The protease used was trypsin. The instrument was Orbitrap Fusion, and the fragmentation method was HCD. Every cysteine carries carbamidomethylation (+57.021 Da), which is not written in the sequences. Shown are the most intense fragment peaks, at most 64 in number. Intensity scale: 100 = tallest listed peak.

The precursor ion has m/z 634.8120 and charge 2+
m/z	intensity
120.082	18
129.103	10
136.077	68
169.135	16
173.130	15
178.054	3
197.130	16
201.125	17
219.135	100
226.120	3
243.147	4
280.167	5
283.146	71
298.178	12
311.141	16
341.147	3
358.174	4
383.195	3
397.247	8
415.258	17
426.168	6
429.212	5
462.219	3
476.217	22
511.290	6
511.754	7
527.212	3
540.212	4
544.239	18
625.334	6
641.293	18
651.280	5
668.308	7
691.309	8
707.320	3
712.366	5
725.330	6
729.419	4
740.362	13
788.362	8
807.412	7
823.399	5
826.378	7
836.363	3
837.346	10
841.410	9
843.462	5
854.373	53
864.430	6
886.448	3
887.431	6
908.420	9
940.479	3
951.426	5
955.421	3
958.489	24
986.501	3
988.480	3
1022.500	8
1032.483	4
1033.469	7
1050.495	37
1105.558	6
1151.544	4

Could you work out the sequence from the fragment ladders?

The precursor at m/z 634.8120, charge 2+, has a neutral mass of 1267.609 Da.

y ladder, starting at 19.018 for water plus a proton, read from the C-terminus:
y2 219.135: +200.117 = a gap that fits L/I + S, or T + V (order open)
y4 415.258: +196.123 = a gap that fits P + V (order open)
y ion 729.419: +314.161 = a gap that fits K + W (order open)
y ion 843.462: +114.043 = N
y ion 958.489: +115.027 = D
y ion 1105.558: +147.069 = F
Remainder from the last y ion to MH+: 163.06 = Y

Reading from the N-terminal end, the b series starts at a proton (1.007):
b2 311.141: +310.134 = a gap that fits F + Y (order open)
b3 426.168: +115.027 = D
b4 540.212: +114.044 = N
b5 668.308: +128.096 = K
b6 725.330: +57.022 = G
b7 854.373: +129.043 = E
b8 951.426: +97.053 = P
b9 1050.495: +99.069 = V
b10 1151.544: +101.049 = T
Last b ion to MH+ minus water: 99.06 = V

The spectrum matches YFDNKGEPVTV, whose calculated mass is 1267.608 Da.

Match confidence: confident
Ions assigned: 120.08 is immonium F, 136.08 is immonium Y, 169.14 is internal PV-CO, 197.13 is internal PV, 201.13 is y2-H2O, 219.14 is y2, 243.15 is internal NK, 280.17 is internal PVT-H2O, 283.15 is a2, 298.18 is internal PVT, 311.14 is b2, 358.17 is internal DNK, 383.20 is internal GEPV, 397.25 is y4-H2O, 415.26 is y4, 426.17 is b3, 429.21 is internal NKGE, 476.22 is b8^2, 540.21 is b4, 651.28 is b5-NH3, 668.31 is b5, 707.32 is b6-H2O, 725.33 is b6, 729.42 is y7, 826.38 is a7, 836.36 is b7-H2O, 837.35 is b7-NH3, 843.46 is y8, 854.37 is b7, 940.48 is y9-H2O, 951.43 is b8, 958.49 is y9, 1022.50 is a9, 1032.48 is b9-H2O, 1033.47 is b9-NH3, 1050.50 is b9, 1105.56 is y10, 1151.54 is b10